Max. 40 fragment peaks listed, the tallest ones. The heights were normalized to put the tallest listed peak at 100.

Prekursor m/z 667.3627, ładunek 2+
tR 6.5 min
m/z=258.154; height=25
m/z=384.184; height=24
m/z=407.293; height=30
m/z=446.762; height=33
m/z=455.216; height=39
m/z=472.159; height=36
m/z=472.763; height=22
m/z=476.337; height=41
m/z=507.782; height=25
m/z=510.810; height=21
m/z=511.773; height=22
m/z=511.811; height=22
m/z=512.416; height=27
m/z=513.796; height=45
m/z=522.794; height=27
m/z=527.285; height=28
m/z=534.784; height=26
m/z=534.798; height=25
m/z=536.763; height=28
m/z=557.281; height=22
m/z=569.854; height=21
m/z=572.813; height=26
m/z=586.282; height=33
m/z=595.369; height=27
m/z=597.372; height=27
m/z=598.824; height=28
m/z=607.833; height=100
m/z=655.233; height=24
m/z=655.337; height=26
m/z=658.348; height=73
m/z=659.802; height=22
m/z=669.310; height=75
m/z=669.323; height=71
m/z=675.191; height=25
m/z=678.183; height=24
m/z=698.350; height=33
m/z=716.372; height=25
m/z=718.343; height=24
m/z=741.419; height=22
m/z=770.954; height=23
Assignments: 716.372 = y8, 507.782 = b10++, 607.833 = b12++, 698.350 = y8-H2O, 598.824 = b12-H2O++, 658.348 = p-H2O++
Putative peptide: FKVKDGPGGKEAT
Assignment confidence: 90%
Elemental formula: C59H96N16O19 | Theoretical neutral mass: 1332.7038 Da | Precursor mass error: +5.3 ppm | Backbone bonds with an ion: 3 of 12 | Protein: Sterol carrier protein 2 (Scp2, P32020) | Species: Mus musculus | Observed mass: 1332.711 Da | Residues the ladder does not order: F1-D5, G6-K10, E11-A12

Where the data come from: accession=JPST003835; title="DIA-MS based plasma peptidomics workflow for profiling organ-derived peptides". This sample is of Mus musculus origin. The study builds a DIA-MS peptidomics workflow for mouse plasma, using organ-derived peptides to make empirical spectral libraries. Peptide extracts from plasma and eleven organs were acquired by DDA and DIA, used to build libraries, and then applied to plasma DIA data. The sample: material: liver; extract: endogenous peptide extract. Protease digestion: not performed. The instrument was timsTOF HT.